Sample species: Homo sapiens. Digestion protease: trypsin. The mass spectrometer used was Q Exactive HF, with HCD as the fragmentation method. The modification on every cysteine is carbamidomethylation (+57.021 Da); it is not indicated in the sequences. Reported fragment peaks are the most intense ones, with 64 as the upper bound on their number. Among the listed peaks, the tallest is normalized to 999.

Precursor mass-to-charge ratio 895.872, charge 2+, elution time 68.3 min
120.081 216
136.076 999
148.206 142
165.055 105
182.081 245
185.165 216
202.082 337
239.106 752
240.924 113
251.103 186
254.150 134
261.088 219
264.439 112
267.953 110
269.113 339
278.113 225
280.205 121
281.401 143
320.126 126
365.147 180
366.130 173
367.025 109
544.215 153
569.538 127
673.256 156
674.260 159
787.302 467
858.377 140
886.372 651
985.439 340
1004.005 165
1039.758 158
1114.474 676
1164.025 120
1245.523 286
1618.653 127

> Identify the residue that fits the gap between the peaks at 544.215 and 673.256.
Here the gap is 129.041, a match for glutamate (E) with its residue mass of 129.043.

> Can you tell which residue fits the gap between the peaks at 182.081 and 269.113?
Between the peaks lies a gap of 87.032, matching serine (S), for which the residue mass is 87.032.

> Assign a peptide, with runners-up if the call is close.
DYQHENVVEMYNSY
Posterior probability: 99%

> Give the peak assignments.
182.08 [y1], 269.11 [y2], 544.22 [b4], 673.26 [b5], 787.30 [b6], 886.37 [b7], 985.44 [b8], 1114.47 [b9], 1245.52 [b10], 365.15 [y3-H2O], 366.13 [y3-NH3], 261.09 [b2-H2O], 251.10 [a2], 858.38 [a7], 202.08 [int. NS], 278.11 [int. YN], 136.08 [imm. Y]